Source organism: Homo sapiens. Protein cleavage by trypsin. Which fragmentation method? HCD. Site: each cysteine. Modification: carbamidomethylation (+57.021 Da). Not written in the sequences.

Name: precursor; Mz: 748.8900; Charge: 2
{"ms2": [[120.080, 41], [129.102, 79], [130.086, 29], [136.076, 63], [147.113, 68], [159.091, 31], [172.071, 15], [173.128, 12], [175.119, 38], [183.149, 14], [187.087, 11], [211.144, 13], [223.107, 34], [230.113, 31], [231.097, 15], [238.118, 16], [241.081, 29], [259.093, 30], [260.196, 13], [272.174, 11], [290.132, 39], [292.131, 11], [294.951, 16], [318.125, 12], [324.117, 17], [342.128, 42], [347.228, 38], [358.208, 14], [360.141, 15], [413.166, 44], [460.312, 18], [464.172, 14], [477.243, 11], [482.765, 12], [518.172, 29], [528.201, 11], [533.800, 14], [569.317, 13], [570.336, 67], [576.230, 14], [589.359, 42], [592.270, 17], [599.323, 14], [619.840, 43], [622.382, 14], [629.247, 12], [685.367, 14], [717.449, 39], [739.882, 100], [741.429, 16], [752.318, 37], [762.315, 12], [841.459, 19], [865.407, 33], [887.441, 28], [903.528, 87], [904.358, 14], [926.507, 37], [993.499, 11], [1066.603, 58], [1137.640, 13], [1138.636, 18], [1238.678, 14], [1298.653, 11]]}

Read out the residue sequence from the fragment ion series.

For precursor m/z 748.8900 and charge 2+: neutral mass 1495.765 Da.

y series, read from the C-terminus, starting from water plus a proton (19.018):
y1 147.113: +128.095 = K
y2 260.196: +113.083 = L/I
y3 347.228: +87.032 = S
y4 460.312: +113.084 = L/I
y5 589.359: +129.047 = E
y6 717.449: +128.090 = K
y7 903.528: +186.079 = W
y? 1238.678: +335.150 = residues left unassigned
MH+ minus the last y ion: 258.09 = perhaps E + E

From a start of one proton (1.007), the b ions read from the N-terminal end:
b2 259.093: +258.086 = perhaps E + E
b3 360.141: +101.048 = T

The complement of y 903.528 lies 234.11 from b 360.141: a gap that may be A + Y, or F + S, or H + P (this step gives no order)

These singly charged ions give only part of the sequence: <gap 258.086>T<gap 234.11>WKELSLK. Mass does not tell L from I, so L stands for either.

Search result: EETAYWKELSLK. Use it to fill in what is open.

258.086: EE, 258.085 by calculation
234.11: AY, 234.100 by calculation
Whole peptide: calculated 1495.756 Da, measured 1495.765.

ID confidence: confident
Fragment ions: 147.11 is y1, 260.20 is y2, 347.23 is y3, 460.31 is y4, 589.36 is y5, 717.45 is y6, 903.53 is y7, 533.80 is y8++, 569.32 is y9++, 1238.68 is y10, 619.84 is y10++, 259.09 is b2, 360.14 is b3, 129.10 is y1-H2O, 130.09 is y1-NH3, 241.08 is b2-H2O, 342.13 is b3-H2O, 413.17 is b4-H2O, 576.23 is b5-H2O, 762.32 is b6-H2O, 231.10 is a2, 739.88 is prec-H2O++, 136.08 is immonium Y, 159.09 is immonium W